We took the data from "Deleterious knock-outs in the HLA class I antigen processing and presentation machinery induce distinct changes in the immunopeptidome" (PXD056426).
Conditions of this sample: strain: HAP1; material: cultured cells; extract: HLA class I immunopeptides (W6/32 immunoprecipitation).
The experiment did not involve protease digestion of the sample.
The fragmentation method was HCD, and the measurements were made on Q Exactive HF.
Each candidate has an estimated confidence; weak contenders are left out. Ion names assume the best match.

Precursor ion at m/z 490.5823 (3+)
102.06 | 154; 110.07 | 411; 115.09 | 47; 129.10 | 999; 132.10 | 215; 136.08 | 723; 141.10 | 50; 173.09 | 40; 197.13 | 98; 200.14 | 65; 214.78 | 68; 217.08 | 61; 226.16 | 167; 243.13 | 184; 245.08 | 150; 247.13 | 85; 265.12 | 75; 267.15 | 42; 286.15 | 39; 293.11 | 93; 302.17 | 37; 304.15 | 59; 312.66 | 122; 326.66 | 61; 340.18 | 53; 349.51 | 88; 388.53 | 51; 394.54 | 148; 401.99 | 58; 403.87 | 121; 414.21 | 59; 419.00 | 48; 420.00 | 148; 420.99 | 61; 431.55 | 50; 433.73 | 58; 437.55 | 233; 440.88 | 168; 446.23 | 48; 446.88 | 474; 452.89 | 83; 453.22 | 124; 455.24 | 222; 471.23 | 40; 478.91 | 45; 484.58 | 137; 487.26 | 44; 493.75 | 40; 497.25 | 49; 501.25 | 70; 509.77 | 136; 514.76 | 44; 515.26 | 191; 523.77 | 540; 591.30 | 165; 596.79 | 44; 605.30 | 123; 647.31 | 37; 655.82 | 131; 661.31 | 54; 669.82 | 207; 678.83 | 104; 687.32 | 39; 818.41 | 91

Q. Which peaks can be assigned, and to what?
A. 102.06 is imm(E), 110.07 is imm(H), 132.10 is y(1), 136.08 is imm(Y), 243.13 is y(2)-18, 286.15 is b(2), 326.66 is b(5)(2+), 414.21 is b(3), 446.23 is b(7)-18(2+), 455.24 is b(7)(2+), 484.58 is precursor-18(3+), 487.26 is a(4), 497.25 is b(4)-18, 514.76 is b(8)-18(2+), 515.26 is b(4), 523.77 is b(8)(2+), 596.79 is b(9)-17(2+), 605.30 is b(9)(2+), 661.31 is b(10)-17(2+), 669.82 is b(10)(2+), 818.41 is y(6)

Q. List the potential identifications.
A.
1) REQTHTRHYEL	secure, 99%

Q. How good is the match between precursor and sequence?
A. With a calculated m/z of 490.5797, the error comes to +5.4 ppm.

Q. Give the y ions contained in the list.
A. y1 and y6.

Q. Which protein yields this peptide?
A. Septin-6 (SEPTIN6, Q14141), residues 287 to 297 (other genes whose proteins hold it: 2).